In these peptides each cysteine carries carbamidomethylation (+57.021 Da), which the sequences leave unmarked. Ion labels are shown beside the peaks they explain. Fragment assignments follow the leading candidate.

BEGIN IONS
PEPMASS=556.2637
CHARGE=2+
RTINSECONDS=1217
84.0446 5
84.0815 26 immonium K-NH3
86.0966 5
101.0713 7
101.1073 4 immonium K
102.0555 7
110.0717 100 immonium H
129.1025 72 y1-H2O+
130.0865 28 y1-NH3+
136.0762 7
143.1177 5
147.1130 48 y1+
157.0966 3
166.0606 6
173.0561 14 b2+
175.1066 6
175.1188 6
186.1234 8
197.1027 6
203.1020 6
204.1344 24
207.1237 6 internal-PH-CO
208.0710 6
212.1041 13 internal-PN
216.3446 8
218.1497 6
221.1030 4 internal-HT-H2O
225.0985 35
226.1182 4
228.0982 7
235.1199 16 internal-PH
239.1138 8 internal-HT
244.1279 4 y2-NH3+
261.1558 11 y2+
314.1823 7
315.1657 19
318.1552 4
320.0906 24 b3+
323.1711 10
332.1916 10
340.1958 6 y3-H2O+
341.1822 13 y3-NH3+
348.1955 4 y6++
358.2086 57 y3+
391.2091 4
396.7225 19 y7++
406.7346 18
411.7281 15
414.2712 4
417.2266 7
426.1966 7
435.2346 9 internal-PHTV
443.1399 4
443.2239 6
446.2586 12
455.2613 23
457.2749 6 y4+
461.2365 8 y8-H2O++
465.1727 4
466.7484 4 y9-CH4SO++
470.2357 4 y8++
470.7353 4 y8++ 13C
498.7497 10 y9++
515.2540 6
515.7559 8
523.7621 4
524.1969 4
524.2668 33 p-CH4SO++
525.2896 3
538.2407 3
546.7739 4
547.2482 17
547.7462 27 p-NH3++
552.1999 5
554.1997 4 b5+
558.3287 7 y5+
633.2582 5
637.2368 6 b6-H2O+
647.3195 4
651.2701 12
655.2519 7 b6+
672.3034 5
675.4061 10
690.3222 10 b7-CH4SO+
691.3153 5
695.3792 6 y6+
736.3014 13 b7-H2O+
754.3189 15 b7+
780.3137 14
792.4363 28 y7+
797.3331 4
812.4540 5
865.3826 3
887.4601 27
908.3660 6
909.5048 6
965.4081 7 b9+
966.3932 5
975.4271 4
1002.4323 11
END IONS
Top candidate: N[Deamidated]GM[Oxidation]PHTVPNK (confidence 0.99)
Modified residues: deamidation on N1 and oxidation on M3
Calculated monoisotopic mass: 1110.5128 Da
Intensity explained: 58%
Protein: Small ribosomal subunit protein uS5 (Esi_0345_0012, D7FYI4)
Position in protein: 171-180
Organism: Ectocarpus siliculosus
Neutral mass: 1110.513 Da

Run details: Sample species: Ectocarpus siliculosus. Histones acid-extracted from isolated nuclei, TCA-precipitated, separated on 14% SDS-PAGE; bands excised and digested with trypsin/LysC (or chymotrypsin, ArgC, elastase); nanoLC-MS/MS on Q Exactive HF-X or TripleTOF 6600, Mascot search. Sample details: strain: Ec32; material: histones from isolated nuclei; extract: acid-extracted histones, SDS-PAGE gel band, protease digest. The digesting enzyme was trypsin. Mass spectrometer: Q Exactive HF-X. Fragmentation method: HCD.